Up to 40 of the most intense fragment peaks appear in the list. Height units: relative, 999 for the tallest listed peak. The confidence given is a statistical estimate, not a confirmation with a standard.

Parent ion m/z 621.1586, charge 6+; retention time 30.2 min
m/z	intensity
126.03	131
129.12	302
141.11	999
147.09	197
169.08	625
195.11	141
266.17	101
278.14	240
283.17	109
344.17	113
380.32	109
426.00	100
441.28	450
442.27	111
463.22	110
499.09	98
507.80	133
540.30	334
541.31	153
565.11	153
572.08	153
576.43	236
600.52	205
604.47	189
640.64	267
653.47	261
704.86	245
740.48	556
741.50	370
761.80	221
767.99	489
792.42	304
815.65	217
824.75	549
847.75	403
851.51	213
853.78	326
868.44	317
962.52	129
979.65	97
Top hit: APPPPGKPAAQNVHSEQKLPHDATLGSQQSLVYMK, probability 90%
Modified residues: none; Precursor mass error: +0.9 ppm; Share of listed intensity explained: 49%; Bond coverage: 10 of 34; Species: Mus musculus; Order taken from the database: A1-P2, P4-Q17, K18-Q28
Marked peaks:
- 129.12: y1-H2O
- 141.11: a2
- 147.09: y1
- 169.08: b2
- 266.17: b3
- 278.14: y2
- 441.28: y3
- 540.30: y4
- 541.31: y4 isotope
- 653.47: y5
- 740.48: y6
- 851.51: y7-NH3
- 853.78: b17 2+
- 868.44: y7

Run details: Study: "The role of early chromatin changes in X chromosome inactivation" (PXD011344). The sample material stems from Mus musculus. Conditions of this sample: strain: TX1072 female embryonic stem cell line or derived clone; material: embryonic stem cell nuclear extract; extract: anti-FLAG immunoprecipitation, on-bead digest. The digesting enzyme was trypsin. The mass spectrometer used was Orbitrap Fusion, with HCD as the fragmentation method. Expect fragment mass errors of up to 0.5 m/z.